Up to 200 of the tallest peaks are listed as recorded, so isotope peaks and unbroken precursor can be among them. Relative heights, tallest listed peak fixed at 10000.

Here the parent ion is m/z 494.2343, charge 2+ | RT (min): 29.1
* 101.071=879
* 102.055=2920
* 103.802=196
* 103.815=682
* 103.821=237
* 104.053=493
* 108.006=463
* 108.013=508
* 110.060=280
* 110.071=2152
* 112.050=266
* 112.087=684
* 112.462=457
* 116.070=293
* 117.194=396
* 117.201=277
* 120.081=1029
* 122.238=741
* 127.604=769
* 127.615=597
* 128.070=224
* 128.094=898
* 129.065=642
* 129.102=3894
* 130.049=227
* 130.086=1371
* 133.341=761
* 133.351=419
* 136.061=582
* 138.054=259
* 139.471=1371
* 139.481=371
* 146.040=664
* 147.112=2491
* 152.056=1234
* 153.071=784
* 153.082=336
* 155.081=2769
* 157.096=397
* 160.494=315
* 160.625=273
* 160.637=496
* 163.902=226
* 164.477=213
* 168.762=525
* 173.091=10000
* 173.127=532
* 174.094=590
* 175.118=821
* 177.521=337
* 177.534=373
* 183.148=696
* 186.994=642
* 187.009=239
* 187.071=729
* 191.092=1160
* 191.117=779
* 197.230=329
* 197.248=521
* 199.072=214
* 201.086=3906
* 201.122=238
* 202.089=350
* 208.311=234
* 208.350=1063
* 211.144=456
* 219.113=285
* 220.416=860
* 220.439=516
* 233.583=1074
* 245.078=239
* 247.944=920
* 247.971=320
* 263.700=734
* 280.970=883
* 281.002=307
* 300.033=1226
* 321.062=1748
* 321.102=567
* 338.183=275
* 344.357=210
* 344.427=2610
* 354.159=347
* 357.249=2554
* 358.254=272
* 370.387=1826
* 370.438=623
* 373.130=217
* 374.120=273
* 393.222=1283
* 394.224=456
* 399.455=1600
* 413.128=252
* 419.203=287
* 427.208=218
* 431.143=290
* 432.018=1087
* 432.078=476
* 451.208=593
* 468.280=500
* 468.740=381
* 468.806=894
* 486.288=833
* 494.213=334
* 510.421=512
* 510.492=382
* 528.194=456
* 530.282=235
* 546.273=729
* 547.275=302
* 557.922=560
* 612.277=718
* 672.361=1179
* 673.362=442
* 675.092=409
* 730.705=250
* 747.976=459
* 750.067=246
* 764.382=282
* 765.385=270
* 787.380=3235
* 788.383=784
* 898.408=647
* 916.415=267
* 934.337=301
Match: AEN[+0.9840]GEEPIK
Certainty: near certain
Elemental formula: C41H66N10O18
Mass error: -1.6 ppm
Cleavages seen: 7 of 8
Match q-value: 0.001
Precursor neutral mass: 986.454 Da
Fragment matches:
ion	m/z
imm E	102.06
y(1)-H2O	129.10
y(1)-NH3	130.09
y(1)	147.11
a(2)	173.09
a(2) iso1	174.09
b(2)	201.09
b(2) iso1	202.09
y(3)	357.25
y(3) iso1	358.25
b(4)	373.13
y(4)-H2O	468.28
y(4)	486.29
y(6)	672.36
y(6) iso1	673.36
y(7)	787.38
y(7) iso1	788.38
y(8)-H2O	898.41
y(8)	916.42

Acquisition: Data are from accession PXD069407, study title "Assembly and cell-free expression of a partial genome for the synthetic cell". Experimental condition: material: cell-free expression reaction (PURE system); time: 16 h at 37 °C; extract: tryptic digest. Digest: trypsin. The data come from Q Exactive.